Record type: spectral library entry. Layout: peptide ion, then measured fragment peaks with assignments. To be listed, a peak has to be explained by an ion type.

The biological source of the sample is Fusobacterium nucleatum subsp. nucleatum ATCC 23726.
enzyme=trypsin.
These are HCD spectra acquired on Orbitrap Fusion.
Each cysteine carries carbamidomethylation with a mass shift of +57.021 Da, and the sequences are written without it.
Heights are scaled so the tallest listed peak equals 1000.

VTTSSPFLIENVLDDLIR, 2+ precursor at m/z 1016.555
1556.87[1000] <y13>,
1199.67[854] <y10>,
1086.58[853] <y9>,
516.32[483] <y4>,
957.54[428] <y8>,
1312.75[415] <y11>,
401.29[369] <y3>,
245.13[357] <PF internal>,
358.21[340] <PFL internal>,
744.43[316] <y6>,
284.16[201] <b3-H2O>,
217.13[193] <PF-CO internal>,
631.34[179] <y5>,
201.12[176] <b2>,
1459.82[173] <y12>,
175.12[172] <y1>,
843.50[156] <y7>,
183.11[136] <b2-H2O>,
1643.90[127] <y14>,
1068.57[116] <y9-H2O>,
173.13[95] <a2>,
185.09[93] <SP internal>,
332.16[81] <SPF internal>,
458.23[78] <b5-H2O>,
371.19[75] <b4-H2O>,
203.10[72] <TT internal>,
471.30[72] <PFLI internal>,
254.11[65] <SSP-H2O internal>,
1730.94[62] <y15>,
445.25[59] <SPFL internal>,
288.20[58] <y2>,
357.18[55] <IEN internal>,
940.51[55] <y8-NH3>,
339.17[48] <IEN-H2O internal>,
600.34[45] <y10(2+)>,
272.12[44] <SSP internal>,
243.13[44] <IE internal>,
1539.85[43] <y13-NH3>,
813.45[41] <y14-H2O(2+)>,
778.94[36] <y13(2+)>,
714.38[35] <PFLIEN internal>,
1831.98[33] <y16>
Assignment confidence: secure